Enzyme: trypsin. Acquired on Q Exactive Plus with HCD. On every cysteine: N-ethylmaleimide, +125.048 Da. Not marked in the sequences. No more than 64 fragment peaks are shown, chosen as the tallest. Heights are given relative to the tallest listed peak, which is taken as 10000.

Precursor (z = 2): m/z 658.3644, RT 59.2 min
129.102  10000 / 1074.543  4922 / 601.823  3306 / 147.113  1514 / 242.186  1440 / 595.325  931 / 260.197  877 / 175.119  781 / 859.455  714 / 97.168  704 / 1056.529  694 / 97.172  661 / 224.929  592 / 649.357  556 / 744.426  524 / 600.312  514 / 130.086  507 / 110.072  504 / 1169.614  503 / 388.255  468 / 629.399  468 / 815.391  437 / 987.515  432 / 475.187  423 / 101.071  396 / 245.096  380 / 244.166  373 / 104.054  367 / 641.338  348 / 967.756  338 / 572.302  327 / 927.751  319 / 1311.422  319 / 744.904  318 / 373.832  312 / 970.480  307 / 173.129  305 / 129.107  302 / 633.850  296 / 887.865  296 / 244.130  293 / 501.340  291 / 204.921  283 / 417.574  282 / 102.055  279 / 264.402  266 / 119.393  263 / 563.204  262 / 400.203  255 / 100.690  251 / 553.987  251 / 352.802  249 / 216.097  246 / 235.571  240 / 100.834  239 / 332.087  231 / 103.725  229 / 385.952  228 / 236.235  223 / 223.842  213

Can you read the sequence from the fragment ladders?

Precursor m/z 658.3644 at 2+ works out to 1314.714 Da neutral mass.

Beginning at water plus a proton (19.018), read the y ions from the C-terminus:
y1 147.113: +128.095 = K
y2 260.197: +113.084 = L/I
y3 388.255: +128.058 = Q
y4 501.340: +113.085 = L/I
y5 629.399: +128.059 = Q
y6 744.426: +115.027 = D
y7 859.455: +115.029 = D
y8 987.515: +128.060 = Q
y9 1074.543: +87.028 = S
Going from the last y ion to the whole peptide (MH+): 241.18 = possibly K + L/I

The b ions, taken from the N-terminus, build up from a proton (1.007):
b2 242.186: +241.179 = possibly K + L/I
b? 572.302: +330.116 = a stretch that the mass alone does not identify
b? 815.391: +243.089 = possibly D + Q, or E + N, or G + W
b? 1056.529: +241.138 = possibly L/I + Q
b? 1169.614: +113.085 = L/I
Last b -> MH+ - H2O (whole peptide): 128.10 = K

Result: [241.179]SQDDQLQLK, incomplete where a mass is shown. L stands for leucine or isoleucine, which have the same mass.

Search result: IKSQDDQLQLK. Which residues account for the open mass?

IK weighs 241.179, for the gap of 241.179.
Calculated mass 1314.714 Da; observed 1314.714 Da.

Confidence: 0.99
Assigned peaks: imm(Q) = 101.07 | y(1)-H2O = 129.10 | y(1)-NH3 = 130.09 | y(1) = 147.11 | SQ internal = 216.10 | b(2) = 242.19 | y(2) = 260.20 | y(3) = 388.26 | y(4) = 501.34 | b(5) = 572.30 | y(10) 2+ = 601.82 | y(5) = 629.40 | p-H2O 2+ = 649.36 | y(6) = 744.43 | b(7) = 815.39 | y(7) = 859.46 | y(8)-NH3 = 970.48 | y(8) = 987.52 | b(9) = 1056.53 | y(9) = 1074.54 | b(10) = 1169.61